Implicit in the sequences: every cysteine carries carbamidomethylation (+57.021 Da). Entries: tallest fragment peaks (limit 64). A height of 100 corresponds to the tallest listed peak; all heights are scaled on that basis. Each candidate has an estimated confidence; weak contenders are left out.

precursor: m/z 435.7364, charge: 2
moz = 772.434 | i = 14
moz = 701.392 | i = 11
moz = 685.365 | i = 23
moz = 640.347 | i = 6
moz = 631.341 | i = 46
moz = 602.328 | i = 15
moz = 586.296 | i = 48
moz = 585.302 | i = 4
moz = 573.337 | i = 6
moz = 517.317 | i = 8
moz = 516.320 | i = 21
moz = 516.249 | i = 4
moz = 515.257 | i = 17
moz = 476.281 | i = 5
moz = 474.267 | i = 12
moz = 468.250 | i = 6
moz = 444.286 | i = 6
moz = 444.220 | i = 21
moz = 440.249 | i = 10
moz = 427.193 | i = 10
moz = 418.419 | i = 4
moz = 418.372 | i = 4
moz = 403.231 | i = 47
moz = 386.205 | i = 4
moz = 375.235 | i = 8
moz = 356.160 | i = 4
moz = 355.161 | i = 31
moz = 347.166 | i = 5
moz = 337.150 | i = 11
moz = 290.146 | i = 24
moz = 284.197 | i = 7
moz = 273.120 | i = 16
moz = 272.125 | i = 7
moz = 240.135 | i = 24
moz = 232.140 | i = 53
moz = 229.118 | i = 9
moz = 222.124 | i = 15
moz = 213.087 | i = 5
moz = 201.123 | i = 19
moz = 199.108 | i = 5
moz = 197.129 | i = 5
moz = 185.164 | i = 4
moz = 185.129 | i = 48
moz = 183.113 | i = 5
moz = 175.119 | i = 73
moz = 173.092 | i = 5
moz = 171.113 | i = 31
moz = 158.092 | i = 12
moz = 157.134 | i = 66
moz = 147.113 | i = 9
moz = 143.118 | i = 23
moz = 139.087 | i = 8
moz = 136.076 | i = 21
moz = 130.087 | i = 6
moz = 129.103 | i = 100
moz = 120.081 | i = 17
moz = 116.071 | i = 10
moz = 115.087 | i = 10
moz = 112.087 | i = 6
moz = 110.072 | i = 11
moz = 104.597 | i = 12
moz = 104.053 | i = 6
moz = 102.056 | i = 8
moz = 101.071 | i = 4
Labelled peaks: [(175.119, "y1 +R"), (290.146, "y2 +D"), (403.231, "y3 +I"), (516.320, "y4 +I"), (631.341, "y5 +D"), (240.135, "b2 +(pyro)-QK"), (355.161, "b3 +D"), (468.250, "b4 +I"), (158.092, "y1-NH3"), (273.120, "y2-NH3"), (386.205, "y3-NH3"), (222.124, "b2-H2O"), (337.150, "b3-H2O"), (440.249, "a4"), (101.071, "imm. Q"), (112.087, "imm. R-NH3")]
Proposed peptides:
* (pyro)-QKDIIDR (prob. 0.99)
Mods: cyclisation to pyroglutamate on the N-terminus; Theoretical neutral mass: 869.4607 Da; Intensity explained: 32%; Cleavages seen: 5 of 6; Protein match: PF05673 family protein (L490_4250, A0ABR4RJ77); Protein positions: 69-75; Organism: Bordetella bronchiseptica; Stretches of unproven order: Q1-K2
Probable second peptide in the scan: ALVAAPDGR/2 at m/z 435.25, with b2 185.129, y2 232.140, b3 284.197, y3 347.166, y4 444.220, y5 515.257, y6 586.296, y7 685.365

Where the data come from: In terms of species, the sample is from Bordetella bronchiseptica. Sample conditions: material: cells; medium: Stainer-Scholte medium. The peptides result from digestion with trypsin. Instrument = Q Exactive.